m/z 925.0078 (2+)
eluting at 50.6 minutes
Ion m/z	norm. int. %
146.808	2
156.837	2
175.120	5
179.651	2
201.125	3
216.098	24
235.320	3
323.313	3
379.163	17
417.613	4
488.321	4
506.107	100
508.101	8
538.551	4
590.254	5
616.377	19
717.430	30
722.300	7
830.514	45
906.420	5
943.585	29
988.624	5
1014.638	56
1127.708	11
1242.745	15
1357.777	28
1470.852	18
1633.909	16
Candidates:
- SQYLDDIAILTGATVIR	very strong, 99%
PTMs: none; Molecular formula: C82H137N21O27; Matched intensity: 72%; Observed mass: 1848.001 Da; Residues whose order the peaks leave open: S1-Q2, G12-A13, T14-I16
Interpreted peaks:
1014.638,y10
830.514,y8
717.430,y7
943.585,y9
1357.777,y13
216.098,b2
616.377,y6
1470.852,y14
379.163,b3
1633.909,y15
1242.745,y12
1127.708,y11
722.300,b6
906.420,b8
590.254,b5-NH3
175.120,y1
488.321,y4
201.125,int TV

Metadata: Origin (species): Arabidopsis thaliana. The study maps the protein interaction landscape of the plant SnRK1 kinase complex in Arabidopsis. This part holds affinity purification–mass spectrometry runs of GSrhino-tagged SnRK1 subunits and interactors, expressed in cell cultures or seedlings, with some experiments using DSP cross-linking or digitonin. Proteins were digested with trypsin.